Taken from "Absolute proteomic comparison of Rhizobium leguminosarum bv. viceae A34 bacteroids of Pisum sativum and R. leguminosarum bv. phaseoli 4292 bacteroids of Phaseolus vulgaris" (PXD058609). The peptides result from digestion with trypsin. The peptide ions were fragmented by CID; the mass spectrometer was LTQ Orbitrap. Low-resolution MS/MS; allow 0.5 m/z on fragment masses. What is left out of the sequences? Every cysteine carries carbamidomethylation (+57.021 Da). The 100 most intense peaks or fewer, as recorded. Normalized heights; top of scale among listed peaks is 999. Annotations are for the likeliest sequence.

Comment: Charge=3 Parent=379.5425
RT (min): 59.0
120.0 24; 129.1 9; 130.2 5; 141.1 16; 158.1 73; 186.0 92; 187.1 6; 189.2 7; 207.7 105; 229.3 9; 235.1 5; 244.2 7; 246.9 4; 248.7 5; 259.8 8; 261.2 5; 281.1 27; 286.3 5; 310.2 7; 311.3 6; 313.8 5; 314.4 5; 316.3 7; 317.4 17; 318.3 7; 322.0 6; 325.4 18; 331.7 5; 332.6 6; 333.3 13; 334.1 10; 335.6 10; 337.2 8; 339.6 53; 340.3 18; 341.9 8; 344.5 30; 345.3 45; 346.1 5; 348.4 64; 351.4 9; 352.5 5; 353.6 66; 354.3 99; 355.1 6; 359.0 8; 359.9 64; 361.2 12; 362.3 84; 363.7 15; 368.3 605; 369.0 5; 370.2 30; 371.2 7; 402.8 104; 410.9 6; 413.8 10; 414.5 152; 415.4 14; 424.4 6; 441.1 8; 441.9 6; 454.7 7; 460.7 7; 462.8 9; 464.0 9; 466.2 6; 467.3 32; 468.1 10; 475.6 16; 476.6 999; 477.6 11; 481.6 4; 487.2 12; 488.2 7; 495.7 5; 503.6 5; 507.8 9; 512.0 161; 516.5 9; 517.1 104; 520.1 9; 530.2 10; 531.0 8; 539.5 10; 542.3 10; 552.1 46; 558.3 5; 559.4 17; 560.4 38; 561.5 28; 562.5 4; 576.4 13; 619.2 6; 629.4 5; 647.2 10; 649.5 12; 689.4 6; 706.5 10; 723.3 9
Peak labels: 120.0 Imm-F, 158.1 a2, 186.0 b2, 207.7 y4(2+), 345.3 y6(2+), 362.3 b6(2+), 402.8 y7(2+), 414.5 y4, 415.4 y4 isotope, 476.6 y8(2+), 512.0 y9(2+)
Interpretation: NAFDKFPGIK, 99%
Molecular formula: C54H81N13O14
Theoretical neutral mass: 1135.6026 Da
Backbone bonds with an ion: 5 of 9
Protein match: Ribose transport system substrate-binding protein (GGE66_006499, A0A7W7E2Q3)
Position in protein: 213-222
Order taken from the database: K5-F6, P7-K10